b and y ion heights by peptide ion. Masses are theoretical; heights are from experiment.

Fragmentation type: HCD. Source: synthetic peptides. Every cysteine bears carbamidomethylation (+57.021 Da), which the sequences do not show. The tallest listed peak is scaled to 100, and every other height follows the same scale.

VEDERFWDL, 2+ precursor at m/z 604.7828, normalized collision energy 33
BEGIN PEAKS
132.10 / 19 "y1+"
229.12 / 32 "b2+"
247.13 / 15 "y2+"
344.15 / 4 "b3+"
629.29 / 13 "b5+"
736.38 / 10 "y5+"
776.36 / 12 "b6+"
865.42 / 39 "y6+"
962.44 / 16 "b7+"
980.45 / 100 "y7+"
1077.46 / 31 "b8+"
1109.49 / 62 "y8+"
END PEAKS

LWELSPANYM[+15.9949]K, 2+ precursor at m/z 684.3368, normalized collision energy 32
BEGIN PEAKS
147.11 / 4 "y1+"
294.15 / 13 "y2+"
300.17 / 100 "b2+"
370.18 / 9 "y6++"
429.21 / 49 "b3+"
457.21 / 15 "y3+"
542.30 / 4 "b4+"
571.25 / 15 "y4+"
629.33 / 5 "b5+"
642.29 / 5 "y5+"
739.34 / 87 "y6+"
826.38 / 62 "y7+"
939.46 / 41 "y8+"
1068.50 / 52 "y9+"
1254.58 / 3 "y10+"
END PEAKS

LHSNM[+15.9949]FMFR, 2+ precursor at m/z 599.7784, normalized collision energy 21
BEGIN PEAKS
175.12 / 5 "y1+"
251.15 / 88 "b2+"
322.19 / 3 "y2+"
338.18 / 8 "b3+"
543.24 / 61 "y8++"
599.26 / 66 "b5+"
746.33 / 3 "b6+"
747.33 / 3 "y5+"
861.37 / 10 "y6+"
877.37 / 3 "b7+"
948.41 / 100 "y7+"
1024.44 / 5 "b8+"
END PEAKS

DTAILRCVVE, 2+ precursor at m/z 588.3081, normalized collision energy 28
BEGIN PEAKS
148.06 / 97 "y1+"
217.08 / 38 "b2+"
247.13 / 79 "y2+"
288.12 / 46 "b3+"
388.21 / 5 "y6++"
401.20 / 31 "b4+"
415.71 / 29 "b7++"
444.75 / 3 "y7++"
465.25 / 21 "b8++"
506.23 / 2 "y4+"
514.29 / 4 "b5+"
514.78 / 6 "b9++"
662.33 / 35 "y5+"
670.39 / 15 "b6+"
775.41 / 86 "y6+"
830.42 / 32 "b7+"
888.50 / 40 "y7+"
929.49 / 100 "b8+"
959.53 / 38 "y8+"
1028.56 / 46 "b9+"
END PEAKS

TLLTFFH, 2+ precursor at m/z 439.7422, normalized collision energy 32
BEGIN PEAKS
156.08 / 100 "y1+"
215.14 / 42 "b2+"
303.15 / 55 "y2+"
328.22 / 2 "b3+"
450.21 / 18 "y3+"
551.26 / 28 "y4+"
576.34 / 6 "b5+"
664.35 / 31 "y5+"
777.43 / 2 "y6+"
END PEAKS

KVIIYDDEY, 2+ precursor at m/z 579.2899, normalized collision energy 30
BEGIN PEAKS
182.08 / 100 "y1+"
228.17 / 10 "b2+"
311.12 / 4 "y2+"
341.25 / 30 "b3+"
424.23 / 2 "b7++"
426.15 / 3 "y3+"
454.34 / 34 "b4+"
617.40 / 16 "b5+"
704.24 / 5 "y5+"
732.43 / 12 "b6+"
847.46 / 30 "b7+"
976.50 / 35 "b8+"
END PEAKS

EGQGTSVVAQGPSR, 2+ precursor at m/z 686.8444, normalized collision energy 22
BEGIN PEAKS
175.12 / 3 "y1+"
315.13 / 15 "b3+"
359.20 / 14 "y3+"
372.15 / 6 "b4+"
416.23 / 76 "y4+"
473.20 / 12 "b5+"
529.78 / 4 "y11++"
544.28 / 36 "y5+"
560.23 / 6 "b6+"
593.81 / 21 "y12++"
615.32 / 100 "y6+"
622.32 / 5 "y13++"
659.30 / 15 "b7+"
714.39 / 92 "y7+"
758.37 / 19 "b8+"
813.46 / 30 "y8+"
829.41 / 9 "b9+"
900.49 / 61 "y9+"
957.46 / 17 "b10+"
1001.54 / 16 "y10+"
1014.49 / 4 "b11+"
1058.56 / 35 "y11+"
END PEAKS

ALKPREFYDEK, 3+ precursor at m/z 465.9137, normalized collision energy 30
BEGIN PEAKS
147.11 / 19 "y1+"
185.13 / 13 "b2+"
276.16 / 49 "y2+"
391.18 / 3 "y3+"
421.75 / 1 "b7++"
503.28 / 2 "b8++"
542.26 / 100 "y8++"
554.25 / 2 "y4+"
560.79 / 33 "b9++"
606.31 / 91 "y9++"
625.31 / 4 "b10++"
662.85 / 17 "y10++"
842.49 / 2 "b7+"
1083.51 / 6 "y8+"
1120.58 / 2 "b9+"
END PEAKS

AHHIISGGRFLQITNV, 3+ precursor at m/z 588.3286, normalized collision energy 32
BEGIN PEAKS
118.09 / 15 "y1+"
209.10 / 59 "b2+"
232.13 / 32 "y2+"
286.67 / 8 "b5++"
330.18 / 3 "b6++"
333.18 / 9 "y3+"
346.16 / 64 "b3+"
459.25 / 37 "b4+"
465.26 / 5 "b9++"
538.79 / 10 "b10++"
572.33 / 14 "b5+"
595.33 / 25 "b11++"
596.33 / 3 "y11++"
659.36 / 100 "b6+"
715.90 / 14 "b13++"
766.43 / 5 "b14++"
823.45 / 3 "b15++"
1076.57 / 3 "b10+"
1189.66 / 6 "b11+"
1317.72 / 2 "b12+"
END PEAKS

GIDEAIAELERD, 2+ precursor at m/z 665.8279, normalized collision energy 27
BEGIN PEAKS
171.11 / 14 "b2+"
286.14 / 21 "b3+"
290.15 / 11 "y2+"
415.18 / 9 "b4+"
419.19 / 14 "y3+"
486.22 / 34 "b5+"
532.27 / 20 "y4+"
599.30 / 16 "b6+"
661.32 / 34 "y5+"
670.34 / 5 "b7+"
732.35 / 100 "y6+"
799.38 / 4 "b8+"
845.44 / 55 "y7+"
912.47 / 2 "b9+"
916.47 / 30 "y8+"
1045.52 / 11 "y9+"
1160.54 / 25 "y10+"
END PEAKS